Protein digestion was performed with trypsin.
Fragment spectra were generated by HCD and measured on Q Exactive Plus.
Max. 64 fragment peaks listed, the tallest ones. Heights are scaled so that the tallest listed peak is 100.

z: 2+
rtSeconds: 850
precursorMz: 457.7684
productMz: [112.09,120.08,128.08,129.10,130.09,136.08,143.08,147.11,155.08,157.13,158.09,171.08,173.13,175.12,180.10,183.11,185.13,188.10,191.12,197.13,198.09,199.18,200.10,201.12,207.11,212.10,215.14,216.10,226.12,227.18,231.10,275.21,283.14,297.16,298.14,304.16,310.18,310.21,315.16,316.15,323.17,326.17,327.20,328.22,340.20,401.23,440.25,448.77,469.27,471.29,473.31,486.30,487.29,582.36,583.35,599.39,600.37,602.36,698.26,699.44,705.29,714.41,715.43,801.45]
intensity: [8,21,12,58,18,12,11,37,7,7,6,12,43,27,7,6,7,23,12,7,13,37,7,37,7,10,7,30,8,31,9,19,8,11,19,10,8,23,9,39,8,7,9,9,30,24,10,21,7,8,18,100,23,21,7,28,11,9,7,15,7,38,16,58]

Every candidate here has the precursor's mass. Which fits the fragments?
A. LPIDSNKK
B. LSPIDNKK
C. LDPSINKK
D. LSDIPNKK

It's D: LSDIPNKK.

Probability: 99%
Annotation: y1-H2O = 129.10 | y1-NH3 = 130.09 | y1 = 147.11 | a2 = 173.13 | b2-H2O = 183.11 | b2 = 201.12 | PN internal = 212.10 | y2 = 275.21 | b3-H2O = 298.14 | b3 = 316.15 | DIP internal = 326.17 | PNK internal = 340.20 | y7++ = 401.23 | precursor-H2O++ = 448.77 | y4-NH3 = 469.27 | y4 = 486.30 | y5-NH3 = 582.36 | y5 = 599.39 | y6 = 714.41 | y7 = 801.45